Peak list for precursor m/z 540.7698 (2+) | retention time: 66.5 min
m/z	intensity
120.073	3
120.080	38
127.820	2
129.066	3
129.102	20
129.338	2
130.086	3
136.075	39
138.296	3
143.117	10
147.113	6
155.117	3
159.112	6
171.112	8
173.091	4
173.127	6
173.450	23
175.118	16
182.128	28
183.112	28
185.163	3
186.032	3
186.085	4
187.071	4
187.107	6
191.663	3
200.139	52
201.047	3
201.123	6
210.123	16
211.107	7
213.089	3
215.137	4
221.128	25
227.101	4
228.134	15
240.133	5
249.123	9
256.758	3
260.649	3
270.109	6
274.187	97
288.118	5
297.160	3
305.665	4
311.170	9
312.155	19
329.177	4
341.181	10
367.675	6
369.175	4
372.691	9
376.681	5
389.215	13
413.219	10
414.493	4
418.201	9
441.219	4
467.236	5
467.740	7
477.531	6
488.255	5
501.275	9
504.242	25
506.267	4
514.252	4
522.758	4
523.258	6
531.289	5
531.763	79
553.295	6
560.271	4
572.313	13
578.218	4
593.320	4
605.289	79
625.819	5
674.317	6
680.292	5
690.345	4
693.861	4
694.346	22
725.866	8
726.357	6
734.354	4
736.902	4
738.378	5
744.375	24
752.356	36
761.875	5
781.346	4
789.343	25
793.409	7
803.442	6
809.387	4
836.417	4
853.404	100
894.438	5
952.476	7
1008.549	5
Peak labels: 175.118 y(1) | 274.187 y(2) | 389.215 y(3) | 504.242 y(4) | 605.289 y(5) | 752.356 y(6) | 376.681 y(6)^2 | 853.404 y(7) | 952.476 y(8) | 228.134 b(2) | 329.177 b(3) | 734.354 y(6)-18 | 367.675 y(6)-18^2 | 418.201 y(7)-18^2 | 467.740 y(8)-18^2 | 210.123 b(2)-18 | 211.107 b(2)-17 | 311.170 b(3)-18 | 312.155 b(3)-17 | 560.271 b(5)-17 | 674.317 b(6)-18 | 789.343 b(7)-18 | 200.139 a(2) | 531.763 prec-18^2 | 173.127 int. VT-28 | 183.112 int. VT-18 | 201.123 int. VT | 221.128 int. TF-28 | 249.123 int. TF | 120.080 imm. F
Sequence: QVTFTDDVR
Probability correct: 0.99
Mods: none | Formula: C46H73N13O17 | Precursor mass error: +0.3 ppm | Share of listed intensity explained: 61% | Bonds covered: 8 of 8 | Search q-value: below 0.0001 | Precursor neutral mass: 1079.525 Da | Residues the ladder does not order: none

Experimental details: Sample details: material: cell lysate; treatment: vehicle (DMSO); time: 4 h. Protease: trypsin. MS/MS acquired on Orbitrap Fusion.